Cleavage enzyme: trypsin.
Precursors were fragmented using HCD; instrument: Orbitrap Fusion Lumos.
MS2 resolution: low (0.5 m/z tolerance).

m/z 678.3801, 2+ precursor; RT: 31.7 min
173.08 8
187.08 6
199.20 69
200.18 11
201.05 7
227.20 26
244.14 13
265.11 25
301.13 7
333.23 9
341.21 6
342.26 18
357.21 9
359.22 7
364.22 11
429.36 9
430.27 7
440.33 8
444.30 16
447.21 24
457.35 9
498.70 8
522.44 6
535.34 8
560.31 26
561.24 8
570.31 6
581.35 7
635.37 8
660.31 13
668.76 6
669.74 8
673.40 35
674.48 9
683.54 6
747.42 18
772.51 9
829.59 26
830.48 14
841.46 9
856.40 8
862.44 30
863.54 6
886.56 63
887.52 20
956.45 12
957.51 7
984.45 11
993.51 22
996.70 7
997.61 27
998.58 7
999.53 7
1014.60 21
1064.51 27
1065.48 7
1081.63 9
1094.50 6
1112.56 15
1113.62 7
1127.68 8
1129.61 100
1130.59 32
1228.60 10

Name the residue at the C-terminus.
That is lysine (K).

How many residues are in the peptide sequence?
Residues: 13.

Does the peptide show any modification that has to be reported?
No.

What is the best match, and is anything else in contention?
  LIDQGGVLLNGEK (confidence 0.99)

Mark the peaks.
a2 at 199.20 | b2 at 227.20 | y3 at 333.23 | b3 at 342.26 | y4 at 447.21 | y5 at 560.31 | y5 iso1 at 561.24 | y6 at 673.40 | y6 iso1 at 674.48 | b7 at 683.54 | y7 at 772.51 | y8 at 829.59 | y8 iso1 at 830.48 | y9 at 886.56 | y9 iso1 at 887.52 | y10-H2O at 996.70 | y10-NH3 at 997.61 | y10-NH3 iso1 at 998.58 | y10 at 1014.60 | y11-NH3 at 1112.56 | y11-NH3 iso1 at 1113.62 | y11 at 1129.61 | y11 iso1 at 1130.59

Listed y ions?
y3, y4, y5, y6, y7, y8, y9, y10 and y11.

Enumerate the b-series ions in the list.
b2, b3 and b7.